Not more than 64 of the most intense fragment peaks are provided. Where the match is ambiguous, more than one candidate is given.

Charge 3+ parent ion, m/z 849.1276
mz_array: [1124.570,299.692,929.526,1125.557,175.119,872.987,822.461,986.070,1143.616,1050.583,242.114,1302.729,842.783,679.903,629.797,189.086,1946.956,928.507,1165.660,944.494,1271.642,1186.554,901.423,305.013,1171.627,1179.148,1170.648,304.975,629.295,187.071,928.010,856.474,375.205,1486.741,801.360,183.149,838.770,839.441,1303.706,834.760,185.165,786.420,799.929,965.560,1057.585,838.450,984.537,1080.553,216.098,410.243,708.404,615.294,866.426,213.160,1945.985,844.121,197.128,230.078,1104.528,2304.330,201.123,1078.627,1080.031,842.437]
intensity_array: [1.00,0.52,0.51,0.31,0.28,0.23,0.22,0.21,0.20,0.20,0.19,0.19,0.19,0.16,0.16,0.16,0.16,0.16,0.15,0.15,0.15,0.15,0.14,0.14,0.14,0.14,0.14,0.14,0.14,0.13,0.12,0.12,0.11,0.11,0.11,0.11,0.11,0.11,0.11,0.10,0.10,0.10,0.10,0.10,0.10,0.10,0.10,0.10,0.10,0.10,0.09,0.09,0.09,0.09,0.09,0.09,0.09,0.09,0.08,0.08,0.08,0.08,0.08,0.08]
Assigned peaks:
mz,ion
965.560,y8
1078.627,y9
1165.660,y10
1302.729,y11
708.404,y12²⁺
822.461,y14²⁺
872.987,y15²⁺
929.526,y16²⁺
986.070,y17²⁺
1050.583,y18²⁺
1143.616,y20²⁺
1179.148,y21²⁺
189.086,b2
1170.648,y21-NH3²⁺
242.114,b3-H2O
216.098,internal-SAG
Candidate peptides:
1) TSAGEEIITLDIHSINHLQNVLK	very strong
Elemental formula: C111H185N31O37; Precursor error: +2.4 ppm; Share of listed intensity explained: 29%; Measured neutral mass: 2544.361 Da

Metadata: Digestion protease: trypsin. Instrument: Q Exactive HF-X (fragmentation by HCD).